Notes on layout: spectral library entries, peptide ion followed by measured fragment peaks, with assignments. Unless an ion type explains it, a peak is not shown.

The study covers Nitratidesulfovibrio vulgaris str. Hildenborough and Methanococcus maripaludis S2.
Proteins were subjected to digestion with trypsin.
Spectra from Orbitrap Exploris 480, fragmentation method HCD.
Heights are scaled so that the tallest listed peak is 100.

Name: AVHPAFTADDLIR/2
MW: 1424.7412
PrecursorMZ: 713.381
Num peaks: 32
110.072 36 imm. H
120.081 3 imm. F
141.103 2 internal-PA-28
143.118 5 a2
169.098 2 internal-PA
171.113 3 b2
175.120 6 y1
201.123 1 internal-DL-28
229.120 1 internal-DL
235.120 5 internal-HP
237.137 1 internal-VH
290.162 17 b3-18
308.172 45 b3
401.289 6 y3
405.225 1 b4
476.261 2 b5
516.315 6 y4
559.799 8 y10(2+)
603.278 2 internal-PAFTAD
619.321 22 y11-18(2+)
628.326 14 y11(2+)
631.345 2 y5
702.377 2 y6
704.375 2 prec-18(2+)
803.427 6 y7
950.498 10 y8
1021.535 11 y9
1025.463 1 b10
1100.580 2 y10-18
1101.576 2 y10-18+i
1118.587 100 y10
1255.650 2 y11
Reliability: 99%